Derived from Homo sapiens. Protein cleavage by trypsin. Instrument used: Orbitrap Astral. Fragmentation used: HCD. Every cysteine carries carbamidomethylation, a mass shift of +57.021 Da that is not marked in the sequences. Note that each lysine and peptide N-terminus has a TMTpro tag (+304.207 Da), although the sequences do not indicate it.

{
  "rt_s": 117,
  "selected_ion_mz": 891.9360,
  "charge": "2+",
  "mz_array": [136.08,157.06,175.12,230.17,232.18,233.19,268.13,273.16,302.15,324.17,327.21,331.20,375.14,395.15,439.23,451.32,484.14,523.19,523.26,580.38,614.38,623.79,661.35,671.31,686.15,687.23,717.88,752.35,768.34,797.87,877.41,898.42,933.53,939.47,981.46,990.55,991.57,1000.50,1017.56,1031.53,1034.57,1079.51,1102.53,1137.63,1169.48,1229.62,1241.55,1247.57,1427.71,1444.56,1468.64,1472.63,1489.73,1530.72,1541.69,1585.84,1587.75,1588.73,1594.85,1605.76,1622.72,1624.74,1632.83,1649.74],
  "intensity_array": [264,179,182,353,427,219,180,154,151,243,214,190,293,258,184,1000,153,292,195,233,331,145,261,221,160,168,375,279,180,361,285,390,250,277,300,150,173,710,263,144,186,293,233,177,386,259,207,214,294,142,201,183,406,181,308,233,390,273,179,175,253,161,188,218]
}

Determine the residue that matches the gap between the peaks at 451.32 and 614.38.
For a gap of 163.06, the match is tyrosine (Y), with residue mass 163.06.

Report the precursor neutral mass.
1781.857 Da, which is the difference m/z − 1.00728 multiplied by 2.

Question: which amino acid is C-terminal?
Lysine, K.

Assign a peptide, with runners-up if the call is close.
ECSAEQCYK (prob. 0.95)

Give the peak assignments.
y1	451.32
b7	1169.48
y2	614.38
b4	752.35
imm(Y)	136.08
y6	1102.53
y5	1031.53